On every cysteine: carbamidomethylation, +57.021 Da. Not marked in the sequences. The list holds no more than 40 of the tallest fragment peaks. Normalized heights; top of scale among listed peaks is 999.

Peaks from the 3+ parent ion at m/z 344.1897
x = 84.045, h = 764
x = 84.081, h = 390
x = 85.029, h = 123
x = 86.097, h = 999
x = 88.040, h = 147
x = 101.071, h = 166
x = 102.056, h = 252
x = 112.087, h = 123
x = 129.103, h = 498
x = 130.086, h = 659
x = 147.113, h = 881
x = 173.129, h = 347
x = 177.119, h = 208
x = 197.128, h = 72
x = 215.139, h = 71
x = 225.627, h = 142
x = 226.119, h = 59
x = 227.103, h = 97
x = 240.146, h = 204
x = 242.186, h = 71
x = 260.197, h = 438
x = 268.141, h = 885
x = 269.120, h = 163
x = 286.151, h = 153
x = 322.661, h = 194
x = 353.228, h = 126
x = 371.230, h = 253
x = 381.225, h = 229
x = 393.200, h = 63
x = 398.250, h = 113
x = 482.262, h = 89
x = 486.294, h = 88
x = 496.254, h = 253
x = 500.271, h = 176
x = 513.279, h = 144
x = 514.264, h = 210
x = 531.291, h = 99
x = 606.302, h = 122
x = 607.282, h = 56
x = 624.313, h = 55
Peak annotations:
84.045 immonium E-H2O
84.081 immonium K-NH3
86.097 immonium L/I
88.040 immonium D
101.071 immonium Q
102.056 a1+
112.087 immonium R-NH3
129.103 y1-H2O+
130.086 y1-NH3+
147.113 y1+
242.186 y2-H2O+
260.197 y2+
268.141 b2-H2O+
269.120 b2-NH3+
286.151 b2+
371.230 y3-H2O+
381.225 b3-H2O+
496.254 b4-H2O+
500.271 y4-NH3+
513.279 RLDQ internal
514.264 b4+
624.313 b5-H2O+
Call: ERLDQELK - 99%
Chemical formula: C43H75N13O16; Monoisotopic mass: 1029.5455 Da; Error: +1.7 ppm; Intensity explained: 78%; Organism: Caenorhabditis elegans; Precursor neutral mass: 1029.547 Da

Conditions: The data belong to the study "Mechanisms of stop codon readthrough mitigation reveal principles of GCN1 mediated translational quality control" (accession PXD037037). Species listed for the study: Caenorhabditis elegans and Homo sapiens. The digesting enzyme was trypsin. The instrument was Q Exactive HF, and the fragmentation method was HCD.